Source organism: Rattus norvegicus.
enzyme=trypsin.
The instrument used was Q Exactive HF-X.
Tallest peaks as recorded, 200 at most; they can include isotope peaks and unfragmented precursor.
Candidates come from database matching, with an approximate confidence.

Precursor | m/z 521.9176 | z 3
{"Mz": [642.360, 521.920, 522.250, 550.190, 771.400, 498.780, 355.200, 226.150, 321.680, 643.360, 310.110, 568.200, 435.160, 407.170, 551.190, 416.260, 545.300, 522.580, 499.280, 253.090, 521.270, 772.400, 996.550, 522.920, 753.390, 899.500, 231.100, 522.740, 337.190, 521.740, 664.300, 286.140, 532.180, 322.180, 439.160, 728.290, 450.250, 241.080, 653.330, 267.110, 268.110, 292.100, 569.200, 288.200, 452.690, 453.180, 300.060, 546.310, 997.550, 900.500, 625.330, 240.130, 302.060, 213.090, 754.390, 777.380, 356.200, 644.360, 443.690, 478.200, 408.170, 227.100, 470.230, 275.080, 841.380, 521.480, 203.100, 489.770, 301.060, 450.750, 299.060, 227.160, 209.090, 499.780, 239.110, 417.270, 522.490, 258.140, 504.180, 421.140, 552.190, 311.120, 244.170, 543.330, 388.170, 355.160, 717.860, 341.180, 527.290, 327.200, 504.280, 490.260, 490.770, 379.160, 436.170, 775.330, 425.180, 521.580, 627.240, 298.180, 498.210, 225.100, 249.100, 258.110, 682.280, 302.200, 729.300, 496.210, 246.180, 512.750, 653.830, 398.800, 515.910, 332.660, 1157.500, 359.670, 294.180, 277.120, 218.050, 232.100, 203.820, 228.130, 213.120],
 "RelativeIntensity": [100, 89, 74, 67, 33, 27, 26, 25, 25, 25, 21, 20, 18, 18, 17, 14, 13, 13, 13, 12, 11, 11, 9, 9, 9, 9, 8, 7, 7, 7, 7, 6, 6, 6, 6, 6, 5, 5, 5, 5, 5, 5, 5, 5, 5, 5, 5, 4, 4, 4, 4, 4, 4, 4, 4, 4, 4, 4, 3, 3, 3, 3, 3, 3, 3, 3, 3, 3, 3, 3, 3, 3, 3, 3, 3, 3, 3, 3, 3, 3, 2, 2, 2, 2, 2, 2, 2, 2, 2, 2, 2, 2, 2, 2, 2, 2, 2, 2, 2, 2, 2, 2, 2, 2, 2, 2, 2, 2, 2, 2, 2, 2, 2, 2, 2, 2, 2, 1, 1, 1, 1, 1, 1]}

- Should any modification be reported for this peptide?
  No, none to report.

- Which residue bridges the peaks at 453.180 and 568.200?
  The spacing comes out at 115.020. That corresponds to aspartate (D), residue mass 115.027.

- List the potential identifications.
  EEGHDPKEPEQLR
Probability: 0.99

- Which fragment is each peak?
  231.100 (a2), 241.080 (b2-H2O), 258.110 (int EQ), 288.200 (y2), 321.680 (y5++), 322.180 (y5++ isotope), 337.190 (int PKE-H2O), 341.180 (int DPK), 355.160 (int PEQ), 355.200 (int PKE), 356.200 (int PKE isotope), 388.170 (b7-H2O++), 407.170 (int GHDP), 408.170 (int GHDP isotope), 416.260 (y3), 425.180 (a4), 435.160 (b4-H2O), 439.160 (int EGHD), 450.250 (y7++), 450.750 (y7++ isotope), 452.690 (b8-H2O++), 453.180 (b4), 489.770 (y8-H2O++), 490.260 (y8-NH3++), 498.780 (y8++), 499.280 (y8++ isotope), 499.780 (y8++ 2nd isotope), 515.910 (precursor-H2O+++), 521.920 (precursor+++), 522.250 (precursor+++ isotope), 522.580 (precursor+++ 2nd isotope), 527.290 (y4-H2O), 545.300 (y4), 550.190 (b5-H2O), 551.190 (b5-H2O isotope), 552.190 (b5-H2O 2nd isotope), 568.200 (b5), 569.200 (b5 isotope), 625.330 (y5-NH3), 642.360 (y5), 643.360 (y5 isotope), 644.360 (y5 2nd isotope), 653.330 (y11++), 653.830 (y11++ isotope), 717.860 (y12++), 753.390 (y6-H2O), 754.390 (y6-H2O isotope), 771.400 (y6), 772.400 (y6 isotope), 775.330 (b7-H2O), 899.500 (y7), 900.500 (y7 isotope), 996.550 (y8), 997.550 (y8 isotope)

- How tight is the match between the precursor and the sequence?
  The error is -1.0 ppm relative to the theoretical m/z of 521.9181.

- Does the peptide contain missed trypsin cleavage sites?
  After K7; 1 in total.

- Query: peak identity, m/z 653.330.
  What appears at m/z 653.330 is y11++, namely the last 11 residues (GHDPKEPEQLR), charge 2+.

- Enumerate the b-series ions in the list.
  b4 and b5.